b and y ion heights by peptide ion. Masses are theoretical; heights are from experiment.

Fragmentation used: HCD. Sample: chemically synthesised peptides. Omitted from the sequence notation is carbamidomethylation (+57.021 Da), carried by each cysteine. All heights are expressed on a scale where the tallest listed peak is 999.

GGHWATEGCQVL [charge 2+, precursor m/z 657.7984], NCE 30
132.102 350 y1
231.170 549 y2
252.109 270 b3
359.229 60 y3
370.162 90 b7++
398.672 240 b8++
438.188 220 b4
478.688 460 b9++
509.226 490 b5
542.717 669 b10++
592.251 420 b11++
610.273 310 b6
739.316 480 b7
796.337 529 b8
956.368 460 b9
1084.427 999 b10
1183.495 90 b11

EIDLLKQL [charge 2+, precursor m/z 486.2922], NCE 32
132.102 695 y1
243.134 782 b2
260.160 717 y2
358.161 174 b3
388.255 999 y3
501.340 586 y4
614.424 195 y5
712.424 391 b6
729.451 586 y6
840.483 130 b7

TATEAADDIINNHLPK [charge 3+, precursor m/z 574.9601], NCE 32
147.113 340 y1
173.092 999 b2
244.166 939 y2
274.140 100 b3
357.250 180 y3
361.701 40 y6++
418.243 120 y7++
474.785 110 y8++
494.309 130 y4
532.298 100 y9++
589.812 180 y10++
608.352 110 y5
625.330 260 y11++
660.849 509 y12++
722.394 569 y6
725.370 200 y13++
775.894 240 y14++
835.478 509 y7
948.562 160 y8
1063.589 120 y9
1178.616 150 y10
1249.654 80 y11
1320.691 100 y12

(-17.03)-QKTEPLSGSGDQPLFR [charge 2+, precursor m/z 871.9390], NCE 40
175.119 330 y1
240.134 480 b2
322.187 120 y2
341.182 300 b3
435.271 30 y3
470.225 160 b4
532.324 430 y4
567.277 40 b5
660.383 999 y5
680.361 30 b6
767.393 10 b7
775.410 30 y6
832.431 110 y7
919.463 120 y8
976.485 340 y9
1063.517 639 y10
1083.495 10 b11
1176.601 200 y11
1273.654 579 y12
1402.696 30 y13
1503.744 10 y14

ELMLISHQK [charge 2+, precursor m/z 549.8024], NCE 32
147.113 120 y1
243.134 709 b2
275.171 220 y2
363.219 90 y6++
374.174 260 b3
412.230 250 y3
428.739 190 y7++
485.281 70 y8++
487.258 90 b4
499.262 839 y4
612.346 999 y5
725.430 869 y6
856.471 799 y7
952.492 20 b8
969.555 10 y8

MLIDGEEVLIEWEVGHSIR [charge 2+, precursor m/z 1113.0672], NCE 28
175.119 250 y1
245.132 390 b2
288.203 110 y2
358.216 30 b3
375.235 260 y3
473.243 160 b4
512.294 120 y4
569.315 569 y5
659.307 170 b6
668.384 340 y6
788.349 280 b7
797.426 270 y7
876.949 280 y15++
887.418 589 b8
934.463 220 y16++
983.506 789 y8
991.005 240 y17++
1000.502 400 b9
1112.548 999 y9
1225.632 789 y10
1242.629 50 b11
1338.716 629 y11
1437.785 250 y12
1566.828 140 y13

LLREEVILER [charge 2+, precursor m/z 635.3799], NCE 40
175.119 999 y1
227.175 150 b2
304.162 80 y2
321.184 20 b5++
370.719 20 b6++
383.277 130 b3
417.246 120 y3
512.319 50 b4
522.296 100 y8++
530.330 160 y4
578.838 80 y9++
629.398 260 y5
641.362 410 b5
740.430 549 b6
758.441 240 y6
853.514 390 b7
887.483 400 y7
966.598 150 b8
1095.641 160 b9